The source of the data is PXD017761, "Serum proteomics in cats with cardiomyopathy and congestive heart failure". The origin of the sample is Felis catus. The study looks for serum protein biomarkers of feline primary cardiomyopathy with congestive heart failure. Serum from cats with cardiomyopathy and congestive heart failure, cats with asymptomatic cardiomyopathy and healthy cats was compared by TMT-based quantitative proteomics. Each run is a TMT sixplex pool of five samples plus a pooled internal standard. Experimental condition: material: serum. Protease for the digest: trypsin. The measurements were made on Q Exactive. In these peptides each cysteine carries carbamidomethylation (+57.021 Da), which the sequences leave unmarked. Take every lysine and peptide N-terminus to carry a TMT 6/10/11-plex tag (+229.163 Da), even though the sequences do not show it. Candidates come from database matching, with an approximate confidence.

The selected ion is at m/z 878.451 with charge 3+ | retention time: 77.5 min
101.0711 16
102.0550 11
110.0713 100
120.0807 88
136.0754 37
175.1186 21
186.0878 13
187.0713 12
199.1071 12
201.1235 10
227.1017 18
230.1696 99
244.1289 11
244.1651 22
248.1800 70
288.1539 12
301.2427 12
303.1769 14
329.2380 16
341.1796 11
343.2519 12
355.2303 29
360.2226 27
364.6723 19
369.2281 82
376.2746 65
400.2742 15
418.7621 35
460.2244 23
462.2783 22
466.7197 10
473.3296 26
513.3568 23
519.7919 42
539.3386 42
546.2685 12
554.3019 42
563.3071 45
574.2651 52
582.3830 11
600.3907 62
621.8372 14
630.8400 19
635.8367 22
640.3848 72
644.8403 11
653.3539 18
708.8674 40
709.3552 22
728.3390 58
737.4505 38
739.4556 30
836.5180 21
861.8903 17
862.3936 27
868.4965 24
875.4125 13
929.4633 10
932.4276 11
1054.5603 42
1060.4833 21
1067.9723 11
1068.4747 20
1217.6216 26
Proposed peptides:
#1 GILSHVSDSYQYGEEVTYK, probability 99%
Chemical formula: C113[13C]8H183N25[15N]2O38
Backbone bonds with an ion: 16 of 18
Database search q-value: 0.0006
Protein: Sushi domain-containing protein (CFH, A0ABI7ZF47)
Peptide ends: one end was not made by the enzyme
Assigned peaks: imm Q at 101.0711, imm E at 102.0550, imm H at 110.0713, imm Y at 136.0754, internal GE at 187.0713, internal LS at 201.1235, cleaved tag at 230.1696, b5-H2O^2+ at 360.2226, b5^2+ at 369.2281, y1 at 376.2746, b2 at 400.2742, b6^2+ at 418.7621, b7^2+ at 462.2783, b3 at 513.3568, b8^2+ at 519.7919, y2 at 539.3386, b9-H2O^2+ at 554.3019, b9^2+ at 563.3071, b4-H2O at 582.3830, b4 at 600.3907, b10-H2O^2+ at 635.8367, y3 at 640.3848, b10^2+ at 644.8403, b11^2+ at 708.8674, b5 at 737.4505, y4 at 739.4556, b6 at 836.5180, y5 at 868.4965, y7 at 1054.5603, y8 at 1217.6216